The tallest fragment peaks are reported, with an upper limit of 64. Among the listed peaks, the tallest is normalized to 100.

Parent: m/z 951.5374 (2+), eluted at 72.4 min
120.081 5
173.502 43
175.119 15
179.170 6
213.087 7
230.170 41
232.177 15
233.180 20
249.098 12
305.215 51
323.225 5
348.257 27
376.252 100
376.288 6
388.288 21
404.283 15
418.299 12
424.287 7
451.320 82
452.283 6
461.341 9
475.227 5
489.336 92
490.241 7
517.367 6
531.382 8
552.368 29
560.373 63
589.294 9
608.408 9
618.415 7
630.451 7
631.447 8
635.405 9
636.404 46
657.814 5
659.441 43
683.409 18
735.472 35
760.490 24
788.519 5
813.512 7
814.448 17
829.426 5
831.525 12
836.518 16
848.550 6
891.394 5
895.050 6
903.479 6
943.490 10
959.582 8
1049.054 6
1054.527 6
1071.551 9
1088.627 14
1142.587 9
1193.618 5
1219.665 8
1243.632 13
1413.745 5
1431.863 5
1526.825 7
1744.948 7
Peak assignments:
y1 +K[TMTpro] 451.320
y2 +T 552.368
y3 +M 683.409
y4 +M 814.448
y5 +E 943.490
y6 +Q 1071.551
y7 +A 1142.587
y8 +T 1243.632
y10 +AV 1413.745
y11 +I 1526.825
b1 +[TMTpro]-A 376.252
b2 +I 489.336
b3 +A 560.373
b4 +V 659.441
b5 +T 760.490
b6 +A 831.525
b7 +Q 959.582
b8 +E 1088.627
b9 +M 1219.665
y6-NH3 1054.527
b6-H2O 813.512
a1 348.257
a2 461.341
a4 631.447
whole tag 305.215
Peptide call: [TMTpro]-AIAVTAQEMMTK[TMTpro], probability 0.99
Modified residues: a TMTpro tag on the N-terminus and a TMTpro tag on K12
Chemical formula: C70[13C]14H146N16[15N]4O24S2
Intensity explained: 59%
Bond coverage: 11 of 11
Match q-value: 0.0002
Neutral mass: 1901.060 Da
Residues whose order the peaks leave open: none

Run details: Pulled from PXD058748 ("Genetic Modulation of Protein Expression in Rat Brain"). organism=Rattus norvegicus. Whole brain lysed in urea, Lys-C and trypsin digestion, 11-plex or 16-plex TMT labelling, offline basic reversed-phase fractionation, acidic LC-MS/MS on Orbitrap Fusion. Enzyme used for proteolysis: trypsin. The instrument was Orbitrap Fusion, and the fragmentation method was HCD.